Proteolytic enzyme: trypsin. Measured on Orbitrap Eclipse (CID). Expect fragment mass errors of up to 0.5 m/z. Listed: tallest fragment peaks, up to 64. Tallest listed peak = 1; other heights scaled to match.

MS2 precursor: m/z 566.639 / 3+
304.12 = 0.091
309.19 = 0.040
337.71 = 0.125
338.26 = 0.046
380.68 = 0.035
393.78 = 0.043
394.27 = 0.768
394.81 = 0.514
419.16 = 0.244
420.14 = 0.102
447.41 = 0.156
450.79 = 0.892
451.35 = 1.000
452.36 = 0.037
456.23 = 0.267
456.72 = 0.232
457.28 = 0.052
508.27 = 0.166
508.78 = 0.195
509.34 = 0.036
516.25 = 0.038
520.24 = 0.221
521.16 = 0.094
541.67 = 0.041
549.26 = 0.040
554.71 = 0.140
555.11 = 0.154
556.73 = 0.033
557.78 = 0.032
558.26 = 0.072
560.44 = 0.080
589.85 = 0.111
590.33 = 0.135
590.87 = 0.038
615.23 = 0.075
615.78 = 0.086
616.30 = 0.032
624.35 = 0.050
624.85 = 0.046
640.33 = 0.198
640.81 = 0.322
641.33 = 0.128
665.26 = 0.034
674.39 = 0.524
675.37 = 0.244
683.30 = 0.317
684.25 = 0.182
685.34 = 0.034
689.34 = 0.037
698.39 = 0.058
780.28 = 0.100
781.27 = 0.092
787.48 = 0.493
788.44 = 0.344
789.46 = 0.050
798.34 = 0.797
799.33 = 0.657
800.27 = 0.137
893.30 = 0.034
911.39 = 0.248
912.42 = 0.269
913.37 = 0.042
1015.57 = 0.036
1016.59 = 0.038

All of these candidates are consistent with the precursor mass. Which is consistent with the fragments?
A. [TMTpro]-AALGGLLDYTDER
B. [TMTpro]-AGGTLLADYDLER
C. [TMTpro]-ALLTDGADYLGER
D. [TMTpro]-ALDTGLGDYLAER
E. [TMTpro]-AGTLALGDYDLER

[TMTpro]-AALGGLLDYTDER, choice A. Matched b and y ions per candidate: 13 for A, 3 for B, 1 for C, 1 for D and 1 for E.

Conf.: 0.99
Peaks accounted for: 304.12 -> y(2), 419.16 -> y(3), 520.24 -> y(4), 683.30 -> y(5), 798.34 -> y(6), 911.39 -> y(7), 456.23 -> y(7)++, 560.44 -> b(3), 674.39 -> b(5), 337.71 -> b(5)++, 787.48 -> b(6), 394.27 -> b(6)++, 450.79 -> b(7)++, 1015.57 -> b(8), 508.78 -> b(8)++, 590.33 -> b(9)++, 640.81 -> b(10)++, 665.26 -> y(5)-H2O, 780.28 -> y(6)-H2O, 447.41 -> b(2) or y(7)-H2O++, 521.16 -> y(4) M+1, 675.37 -> b(5) M+1, 684.25 -> y(5) M+1